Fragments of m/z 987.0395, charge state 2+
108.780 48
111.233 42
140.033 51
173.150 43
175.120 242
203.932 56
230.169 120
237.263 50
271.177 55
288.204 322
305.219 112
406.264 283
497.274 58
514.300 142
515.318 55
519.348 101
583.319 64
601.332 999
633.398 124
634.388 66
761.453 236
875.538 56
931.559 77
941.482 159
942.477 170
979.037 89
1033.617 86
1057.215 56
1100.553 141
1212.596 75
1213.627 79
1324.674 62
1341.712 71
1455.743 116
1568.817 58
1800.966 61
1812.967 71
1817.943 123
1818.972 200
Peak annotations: 175.12 y1+ +R; 288.20 y2+ +L; 514.30 y4+ +PE; 601.33 y5+ +S; 406.26 b1+ +(+304.21)-T; 519.35 b2+ +L; 633.40 b3+ +N; 761.45 b4+ +Q; 931.56 b6+ +LG; 271.18 y2-NH3+; 497.27 y4-NH3+; 583.32 y5-H2O+
Match: (+304.21)-TLNQLGTPQDSPELR [confident]
Mods: a TMTpro tag on the N-terminus | Molecular formula: C78[13C]7H142N22[15N]2O29 | Theoretical neutral mass: 1972.0550 Da | Error: +4.8 ppm | Matched intensity: 54% | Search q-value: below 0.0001 | Protein's organism: Mus musculus | Observed mass: 1972.064 Da | Residues whose order the peaks leave open: L5-G6, T7-D10, P12-E13

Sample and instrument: The sample was prepared from Mus musculus. Experimental condition: material: medial prefrontal cortex. Protein cleavage by trypsin. Acquired on Orbitrap Fusion Lumos.